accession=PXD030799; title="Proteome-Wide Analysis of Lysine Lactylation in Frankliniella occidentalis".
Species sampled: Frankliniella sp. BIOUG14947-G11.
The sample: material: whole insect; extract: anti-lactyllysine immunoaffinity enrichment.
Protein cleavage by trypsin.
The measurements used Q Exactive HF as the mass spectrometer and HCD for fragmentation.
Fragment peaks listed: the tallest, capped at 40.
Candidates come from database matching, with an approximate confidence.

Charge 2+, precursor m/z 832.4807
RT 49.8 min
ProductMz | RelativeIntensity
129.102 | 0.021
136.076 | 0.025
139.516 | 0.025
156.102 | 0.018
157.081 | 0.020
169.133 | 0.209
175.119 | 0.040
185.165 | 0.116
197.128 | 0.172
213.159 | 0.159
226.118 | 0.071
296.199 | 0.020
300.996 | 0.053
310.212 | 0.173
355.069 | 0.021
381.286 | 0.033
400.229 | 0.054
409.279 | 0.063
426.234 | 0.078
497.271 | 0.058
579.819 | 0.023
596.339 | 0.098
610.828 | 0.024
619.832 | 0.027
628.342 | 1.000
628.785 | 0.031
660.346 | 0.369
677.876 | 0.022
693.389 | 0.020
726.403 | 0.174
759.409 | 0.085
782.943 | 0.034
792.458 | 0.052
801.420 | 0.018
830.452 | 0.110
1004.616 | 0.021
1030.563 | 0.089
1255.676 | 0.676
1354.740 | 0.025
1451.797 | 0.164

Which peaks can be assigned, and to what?
y10++ at 628.342, y10+ at 1255.676, y5+ at 660.346, int PV-CO at 169.133, y12++ at 726.403, b3+ at 310.212, int PV at 197.128, y12+ at 1451.797, b2+ at 213.159, a2+ at 185.165, y7+ at 830.452, int PQK[Lactyl]AV at 596.339, y8+ at 1030.563, y6+ at 759.409, int PQK[Lactyl] at 426.234, int PQ at 226.118, b4+ at 409.279, int PQK[Lactyl]A at 497.271, y3+ at 400.229, y1+ at 175.119, y13++ at 782.943, a4+ at 381.286, y10-NH3++ at 619.832, y11+ at 1354.740, imm Y at 136.076, y9++ at 579.819, y11++ at 677.876, b9+ at 1004.616, int PVPQK[Lactyl]A at 693.389

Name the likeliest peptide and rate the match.
VLPVPQK[Lactyl]AVPYPQR
Chance of being right: 90%

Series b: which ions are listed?
b2, b3, b4 and b9.